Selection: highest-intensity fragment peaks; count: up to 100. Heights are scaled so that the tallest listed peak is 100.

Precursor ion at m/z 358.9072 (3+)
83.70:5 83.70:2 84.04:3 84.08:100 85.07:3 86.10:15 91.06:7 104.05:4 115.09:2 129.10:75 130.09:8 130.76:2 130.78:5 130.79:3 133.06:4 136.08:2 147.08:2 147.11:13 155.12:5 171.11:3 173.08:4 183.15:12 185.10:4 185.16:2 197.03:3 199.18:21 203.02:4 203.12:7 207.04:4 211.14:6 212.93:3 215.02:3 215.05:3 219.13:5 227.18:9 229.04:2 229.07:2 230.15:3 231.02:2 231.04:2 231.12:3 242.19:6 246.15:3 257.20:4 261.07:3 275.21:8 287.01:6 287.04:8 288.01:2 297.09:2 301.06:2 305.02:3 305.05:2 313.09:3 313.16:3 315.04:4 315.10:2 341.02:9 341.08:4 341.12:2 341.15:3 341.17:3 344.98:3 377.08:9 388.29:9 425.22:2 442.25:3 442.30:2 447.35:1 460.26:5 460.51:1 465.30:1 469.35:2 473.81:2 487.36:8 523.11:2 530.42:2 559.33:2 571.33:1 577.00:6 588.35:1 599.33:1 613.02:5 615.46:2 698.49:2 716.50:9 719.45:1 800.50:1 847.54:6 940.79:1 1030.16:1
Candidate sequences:
- KVMTKVIKK	very strong
PTMs: none
Molecular formula: C49H95N13O11S
Theoretical neutral mass: 1073.6995 Da
Precursor error: +0.3 ppm
Intensity explained: 53%
Bonds covered: 8 of 8
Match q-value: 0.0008
Protein's organism: Homo sapiens
Neutral mass: 1073.700 Da
Annotated peaks: 84.08 [Imm-K-NH3]; 129.10 [y1-H2O+]; 86.10 [Imm-L/I]; 147.11 [y1+]; 716.50 [y6+]; 388.29 [y3+]; 275.21 [y2+]; 487.36 [y4+]; 130.09 [y1-NH3+]; 847.54 [y7+]; 211.14 [b2-NH3+]; 460.26 [b4+]; 257.20 [y2-H2O+]; 104.05 [Imm-M]; 442.25 [b4-H2O+]; 473.81 [y8++]; 698.49 [y6-H2O+]; 615.46 [y5+]; 469.35 [y4-H2O+]; 571.33 [b5-NH3+]; 588.35 [b5+]; 800.50 [b7+]; 465.30 [y8-NH3++]

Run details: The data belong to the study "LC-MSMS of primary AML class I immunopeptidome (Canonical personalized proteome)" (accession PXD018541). Species of origin: Homo sapiens. Conditions of this sample: material: leukemic blasts; clinical group: acute myeloid leukemia; extract: MHC class I peptides. The peptides under study were measured in the absence of a protease digestion step. Acquired on Q Exactive HF.